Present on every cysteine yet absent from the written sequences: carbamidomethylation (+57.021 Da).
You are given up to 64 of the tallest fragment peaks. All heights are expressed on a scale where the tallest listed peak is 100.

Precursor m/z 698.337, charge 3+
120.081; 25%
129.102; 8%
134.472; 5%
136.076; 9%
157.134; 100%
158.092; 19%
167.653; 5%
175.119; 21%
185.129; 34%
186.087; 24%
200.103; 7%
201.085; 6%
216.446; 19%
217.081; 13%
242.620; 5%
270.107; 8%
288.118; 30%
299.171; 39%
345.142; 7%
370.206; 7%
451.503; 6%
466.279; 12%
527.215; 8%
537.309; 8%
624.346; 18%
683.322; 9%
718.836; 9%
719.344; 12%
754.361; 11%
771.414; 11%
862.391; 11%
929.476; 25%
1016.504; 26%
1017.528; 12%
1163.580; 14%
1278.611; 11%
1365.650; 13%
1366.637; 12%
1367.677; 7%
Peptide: AINASEAASDFSGTFSAYKR, confident
PTMs: none; Intensity explained: 85%; Bond coverage: 15 of 19; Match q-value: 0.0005; Order taken from the database: A1-I2, S5-E6, G13-T14, Y18-K19
Peak identities:
120.081; 25% [F immonium]
129.102; 8% [?]
134.472; 5% [?]
136.076; 9% [Y immonium]
157.134; 100% [a2]
158.092; 19% [y1-NH3]
167.653; 5% [?]
175.119; 21% [y1]
185.129; 34% [b2]
186.087; 24% [internal NA]
200.103; 7% [?]
201.085; 6% [internal EA]
216.446; 19% [?]
217.081; 13% [internal SE]
242.620; 5% [?]
270.107; 8% [internal ASE-H2O]
288.118; 30% [internal ASE]
299.171; 39% [b3]
345.142; 7% [internal AASD]
370.206; 7% [b4]
451.503; 6% [?]
466.279; 12% [y3]
527.215; 8% [?]
537.309; 8% [y4]
624.346; 18% [y5]
683.322; 9% [y12++]
718.836; 9% [y13++]
719.344; 12% [y13++ M+1]
754.361; 11% [y14++]
771.414; 11% [y6]
862.391; 11% [y16++]
929.476; 25% [y8]
1016.504; 26% [y9]
1017.528; 12% [?]
1163.580; 14% [y10]
1278.611; 11% [y11]
1365.650; 13% [y12]
1366.637; 12% [?]
1367.677; 7% [?]

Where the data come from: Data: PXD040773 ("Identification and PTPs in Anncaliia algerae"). The sample under study is from Anncaliia algerae. Digestion of the proteins employed trypsin. Fragmentation was carried out by HCD, with Q Exactive HF as the instrument.